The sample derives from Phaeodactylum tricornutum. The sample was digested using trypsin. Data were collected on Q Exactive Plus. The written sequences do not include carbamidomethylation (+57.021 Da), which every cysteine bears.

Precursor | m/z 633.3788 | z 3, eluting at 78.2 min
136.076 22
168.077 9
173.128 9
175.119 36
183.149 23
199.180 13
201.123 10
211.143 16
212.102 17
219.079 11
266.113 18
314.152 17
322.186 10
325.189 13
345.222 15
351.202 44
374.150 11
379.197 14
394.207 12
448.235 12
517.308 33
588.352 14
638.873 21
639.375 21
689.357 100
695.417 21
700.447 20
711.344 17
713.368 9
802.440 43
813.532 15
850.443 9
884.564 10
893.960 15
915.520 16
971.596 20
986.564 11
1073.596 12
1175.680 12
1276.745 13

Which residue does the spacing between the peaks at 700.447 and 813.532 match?
Between the peaks lies a gap of 113.085, matching leucine or isoleucine (L/I), for which the residue mass is 113.084.

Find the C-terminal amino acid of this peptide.
R = arginine.

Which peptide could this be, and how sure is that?
1. QGPIILTGFSALNKLLGR (very high)

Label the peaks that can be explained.
175.119 = y_1+, 345.222 = y_3+, 700.447 = y_6+, 813.532 = y_7+, 884.564 = y_8+, 971.596 = y_9+, 1175.680 = y_11+, 588.352 = y_11++, 1276.745 = y_12+, 638.873 = y_12++, 695.417 = y_13++, 168.077 = b_2-H2O+, 266.113 = b_3-NH3+, 379.197 = b_4-NH3+, 639.375 = y_12++ M+1
Likely interfering peptide: MSIVAPNLSALIGDTVAAR, charge 3, m/z 633.68; its peaks: 219.079 = b_2+, 517.308 = y_5+, 689.357 = y_7+, 713.368 = b_7+, 802.440 = y_8+, 986.564 = y_10+, 1073.596 = y_11+